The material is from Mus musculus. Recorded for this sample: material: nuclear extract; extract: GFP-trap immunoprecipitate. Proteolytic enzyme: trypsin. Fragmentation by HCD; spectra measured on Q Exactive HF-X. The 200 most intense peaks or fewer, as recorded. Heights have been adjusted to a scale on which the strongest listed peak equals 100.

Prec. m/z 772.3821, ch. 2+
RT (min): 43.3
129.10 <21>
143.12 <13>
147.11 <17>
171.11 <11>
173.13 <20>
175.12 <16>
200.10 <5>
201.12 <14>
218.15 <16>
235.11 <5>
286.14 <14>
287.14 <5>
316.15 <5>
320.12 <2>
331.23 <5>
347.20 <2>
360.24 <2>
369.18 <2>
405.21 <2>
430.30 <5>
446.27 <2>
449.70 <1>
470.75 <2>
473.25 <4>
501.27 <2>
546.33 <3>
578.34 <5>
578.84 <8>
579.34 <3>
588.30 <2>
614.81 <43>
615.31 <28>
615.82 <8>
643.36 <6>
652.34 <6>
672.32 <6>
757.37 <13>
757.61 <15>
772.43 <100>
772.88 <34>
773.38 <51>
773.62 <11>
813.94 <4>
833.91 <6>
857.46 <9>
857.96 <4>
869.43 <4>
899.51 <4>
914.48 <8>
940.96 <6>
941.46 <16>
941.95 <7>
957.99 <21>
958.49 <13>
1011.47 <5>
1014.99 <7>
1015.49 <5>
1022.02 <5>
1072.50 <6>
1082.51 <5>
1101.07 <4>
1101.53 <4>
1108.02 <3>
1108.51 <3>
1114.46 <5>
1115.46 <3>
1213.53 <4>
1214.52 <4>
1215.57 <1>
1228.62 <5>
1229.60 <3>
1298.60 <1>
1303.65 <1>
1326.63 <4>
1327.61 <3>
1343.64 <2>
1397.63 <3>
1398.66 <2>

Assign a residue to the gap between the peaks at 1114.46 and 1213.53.
Peak-to-peak difference 99.07; matches valine (V), residue mass 99.07.

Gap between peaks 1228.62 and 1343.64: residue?
The peaks are 115.02 apart, matching aspartate (D) with residue mass 115.03.

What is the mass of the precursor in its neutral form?
1542.750 Da. Working: subtract the proton mass 1.00728 from the m/z, then multiply by 2.

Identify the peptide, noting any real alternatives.
SLDPADERDDVLAK
ID confidence: 0.99

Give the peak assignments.
129.10  y_1-H2O
147.11  y_1
173.13  a_2
201.12  b_2
218.15  y_2
316.15  b_3
331.23  y_3
430.30  y_4
473.25  y_8++
614.81  y_11++
615.31  y_11++ isotope
615.82  y_11++ 2nd isotope
672.32  y_12++
1114.46  b_10
1115.46  b_10 isotope
1213.53  b_11
1214.52  b_11 isotope
1228.62  y_11
1326.63  b_12
1343.64  y_12

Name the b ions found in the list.
b2, b3, b10, b11 and b12.

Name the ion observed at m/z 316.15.
The ion observed at m/z 316.15 is b_3. It represents the first 3 residues (SLD), charge 1+.

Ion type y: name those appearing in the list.
y1, y2, y3, y4, y8, y11 and y12.